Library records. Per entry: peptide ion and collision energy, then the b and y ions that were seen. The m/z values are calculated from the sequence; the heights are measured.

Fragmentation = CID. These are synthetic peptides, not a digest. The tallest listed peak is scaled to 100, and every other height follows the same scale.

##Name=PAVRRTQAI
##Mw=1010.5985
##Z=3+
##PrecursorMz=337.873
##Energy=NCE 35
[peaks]
132.102 (4.00) y1+
169.097 (2.00) b2+
203.139 (1.00) y2+
294.677 (17.00) y5++
405.241 (16.00) b7++
422.262 (29.00) y7++
424.267 (2.00) b4+
432.245 (5.00) y4+
440.759 (64.99) b8++
457.780 (100.00) y8++

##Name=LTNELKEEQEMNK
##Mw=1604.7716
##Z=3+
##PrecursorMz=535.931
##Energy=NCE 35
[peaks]
215.139 (10.00) b2+
392.196 (3.00) y3+
458.225 (4.00) b4+
479.248 (2.00) b8++
518.242 (14.00) y8++
521.239 (5.00) y4+
571.309 (2.00) b5+
574.784 (13.00) y9++
607.799 (1.00) b10++
639.306 (7.00) y10++
649.297 (4.00) y5+
696.327 (100.00) y11++
730.340 (3.00) b12++
746.851 (40.99) y12++
778.340 (1.00) y6+
907.383 (2.00) y7+

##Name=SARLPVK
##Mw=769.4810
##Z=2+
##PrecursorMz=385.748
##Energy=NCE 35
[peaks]
147.113 (20.00) y1+
159.076 (1.00) b2+
246.181 (2.00) y2+
263.161 (16.00) b5++
306.713 (2.00) y5++
312.695 (5.00) b6++
315.178 (5.00) b3+
342.232 (4.00) y6++
343.234 (8.00) y3+
428.262 (10.00) b4+
456.318 (3.00) y4+
525.314 (3.00) b5+
612.419 (3.00) y5+
624.383 (100.00) b6+

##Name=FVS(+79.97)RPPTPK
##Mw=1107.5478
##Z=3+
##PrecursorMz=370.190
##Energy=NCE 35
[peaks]
147.113 (4.00) y1+
173.110 (1.00) y3++
244.166 (5.00) y2+
247.144 (12.00) b2+
270.163 (5.00) y5++
285.625 (9.00) b4++
334.152 (2.00) b5++
345.213 (2.00) y3+
348.214 (100.00) y6++
382.678 (52.00) b6++
414.142 (3.00) b3+
431.713 (98.00) y7++
433.202 (26.00) b7++
442.266 (3.00) y4+
481.247 (10.00) y8++
481.728 (4.00) b8++
539.319 (5.00) y5+
570.244 (2.00) b4+

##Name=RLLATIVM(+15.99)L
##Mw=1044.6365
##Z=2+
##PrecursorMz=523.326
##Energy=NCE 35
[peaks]
279.137 (39.99) y2+
378.206 (27.00) y3+
383.277 (5.00) b3+
384.261 (16.00) b7++
454.314 (9.00) b4+
457.778 (100.00) b8++
491.290 (26.00) y4+
555.361 (14.00) b5+
592.337 (6.00) y5+
663.375 (3.00) y6+
668.445 (34.01) b6+
767.514 (71.00) b7+
914.549 (13.00) b8+

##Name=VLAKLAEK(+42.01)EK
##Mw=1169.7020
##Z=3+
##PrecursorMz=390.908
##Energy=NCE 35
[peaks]
213.160 (10.00) b2+
446.261 (1.00) y3+
479.782 (100.00) y8++
536.324 (35.01) y9++
759.425 (1.00) y6+